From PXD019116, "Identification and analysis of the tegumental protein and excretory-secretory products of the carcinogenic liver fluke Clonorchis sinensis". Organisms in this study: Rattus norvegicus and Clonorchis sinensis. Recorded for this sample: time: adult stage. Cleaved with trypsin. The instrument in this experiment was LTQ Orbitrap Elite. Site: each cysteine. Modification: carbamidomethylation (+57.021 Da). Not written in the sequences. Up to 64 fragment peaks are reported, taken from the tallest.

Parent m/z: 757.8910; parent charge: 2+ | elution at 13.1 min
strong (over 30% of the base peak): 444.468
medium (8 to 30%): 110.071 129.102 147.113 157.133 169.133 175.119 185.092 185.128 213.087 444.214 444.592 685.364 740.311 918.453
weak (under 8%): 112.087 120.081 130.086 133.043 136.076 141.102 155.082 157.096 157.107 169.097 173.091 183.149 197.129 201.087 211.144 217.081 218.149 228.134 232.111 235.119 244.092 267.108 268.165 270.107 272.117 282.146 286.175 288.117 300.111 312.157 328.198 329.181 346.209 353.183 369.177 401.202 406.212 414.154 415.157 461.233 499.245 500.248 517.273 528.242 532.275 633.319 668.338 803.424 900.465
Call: LATDPVN(deam)GLTADQAK (confidence 99%)
Modifications: deamidation on N7; Elemental formula: C64H107N17O25; Monoisotopic mass: 1513.7624 Da; Mass error: +3.3 ppm; Intensity explained: 32%; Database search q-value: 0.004; Observed mass: 1513.767 Da
Identified fragments: 147.113 -> y1 | 218.149 -> y2 | 346.209 -> y3 | 461.233 -> y4 | 532.275 -> y5 | 633.319 -> y6 | 803.424 -> y8 | 918.453 -> y9 | 185.128 -> b2 | 286.175 -> b3 | 401.202 -> b4 | 129.102 -> y1-H2O | 130.086 -> y1-NH3 | 328.198 -> y3-H2O | 329.181 -> y3-NH3 | 444.214 -> y4-NH3 | 268.165 -> b3-H2O | 157.133 -> a2 | 270.107 -> internal ATD-H2O | 288.117 -> internal ATD | 312.157 -> internal DPV | 369.177 -> internal PVN(deam)G